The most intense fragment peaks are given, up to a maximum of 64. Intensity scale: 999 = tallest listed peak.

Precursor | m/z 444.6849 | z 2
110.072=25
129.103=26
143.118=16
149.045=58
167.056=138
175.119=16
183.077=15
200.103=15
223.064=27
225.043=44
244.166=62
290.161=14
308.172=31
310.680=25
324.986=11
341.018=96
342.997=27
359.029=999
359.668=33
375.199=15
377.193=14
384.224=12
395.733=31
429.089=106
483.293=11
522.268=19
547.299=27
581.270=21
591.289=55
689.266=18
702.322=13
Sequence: AQS(+79.97)FAER
ID confidence: 90%
Mods: phosphorylation on S3
Molecular formula: C34H54N11O15P
Precursor mass error: +1.6 ppm
Backbone bonds with an ion: 4 of 6
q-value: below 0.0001
Protein's organism: Homo sapiens
Residues whose order the peaks leave open: A1-Q2, A5-E6
Peak labels:
y1	175.119
b2-17	183.077
b2	200.103
y3	375.199
y4	522.268
y5-98	591.289
y5	689.266

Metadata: The biological material was derived from Homo sapiens. The peptides result from digestion with trypsin. The instrument in this experiment was Q Exactive HF; ions were fragmented by HCD.